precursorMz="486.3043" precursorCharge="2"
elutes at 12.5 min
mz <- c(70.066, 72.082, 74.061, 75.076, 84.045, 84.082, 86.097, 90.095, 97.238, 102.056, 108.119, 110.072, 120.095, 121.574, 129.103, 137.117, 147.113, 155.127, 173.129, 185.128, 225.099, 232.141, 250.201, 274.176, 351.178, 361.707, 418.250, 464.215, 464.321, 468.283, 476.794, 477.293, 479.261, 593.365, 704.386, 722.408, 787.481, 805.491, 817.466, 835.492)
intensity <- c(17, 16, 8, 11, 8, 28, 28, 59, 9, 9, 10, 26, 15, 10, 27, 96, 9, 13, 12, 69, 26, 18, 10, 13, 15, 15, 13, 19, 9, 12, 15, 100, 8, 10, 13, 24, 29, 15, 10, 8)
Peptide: K[+8.0142]IEEIR[+10.0083]R[+10.0083] [99%]
Modifications: a heavy SILAC label on K1, a heavy SILAC label on R6 and a heavy SILAC label on R7 | Monoisotopic mass: 970.5918 Da | Bond coverage: 5 of 6 | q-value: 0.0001 | Protein: Splicing factor SRp54 (Srp54, O61646) | Precursor neutral mass: 970.594 Da
Annotated peaks:
  84.045 immonium E-H2O
  86.097 immonium L/I
  102.056 immonium E
  185.128 y1
  250.201 b2
  361.707 y5^2
  418.250 y6^2
  464.321 y3
  593.365 y4
  722.408 y5
  787.481 b6
  835.492 y6

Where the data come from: Taxonomy: Drosophila melanogaster. Experimental condition: strain: S2R+; material: cells; silac mix: Hakai knockdown (heavy) vs lacZ control knockdown (light), forward. Cleaved with trypsin. Acquired on Q Exactive Plus with HCD.